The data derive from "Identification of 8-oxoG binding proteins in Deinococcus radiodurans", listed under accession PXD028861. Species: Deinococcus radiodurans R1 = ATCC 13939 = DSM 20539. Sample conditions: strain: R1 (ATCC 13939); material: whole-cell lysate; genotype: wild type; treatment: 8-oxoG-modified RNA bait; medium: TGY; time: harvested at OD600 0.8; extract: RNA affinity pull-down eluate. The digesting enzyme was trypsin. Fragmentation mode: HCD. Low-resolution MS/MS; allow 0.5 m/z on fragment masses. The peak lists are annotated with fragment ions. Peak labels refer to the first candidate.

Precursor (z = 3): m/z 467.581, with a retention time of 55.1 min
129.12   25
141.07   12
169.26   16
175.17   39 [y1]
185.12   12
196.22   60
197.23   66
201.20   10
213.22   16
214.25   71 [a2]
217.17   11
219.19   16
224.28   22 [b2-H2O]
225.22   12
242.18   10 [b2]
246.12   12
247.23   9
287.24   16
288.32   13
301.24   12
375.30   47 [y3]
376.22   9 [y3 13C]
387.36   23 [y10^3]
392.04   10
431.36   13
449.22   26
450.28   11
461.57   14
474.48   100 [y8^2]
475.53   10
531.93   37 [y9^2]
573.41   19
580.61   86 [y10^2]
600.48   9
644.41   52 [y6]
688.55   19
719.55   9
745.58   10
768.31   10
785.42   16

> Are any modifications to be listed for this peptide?
The answer is no.

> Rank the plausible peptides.
QLPDFRPGDTVR (prob. 99%)

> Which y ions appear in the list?
y1, y3, y6, y8, y9 and y10.

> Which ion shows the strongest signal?
Peak at m/z 474.48, assigned y8^2: the last 8 residues (FRPGDTVR), charge 2+.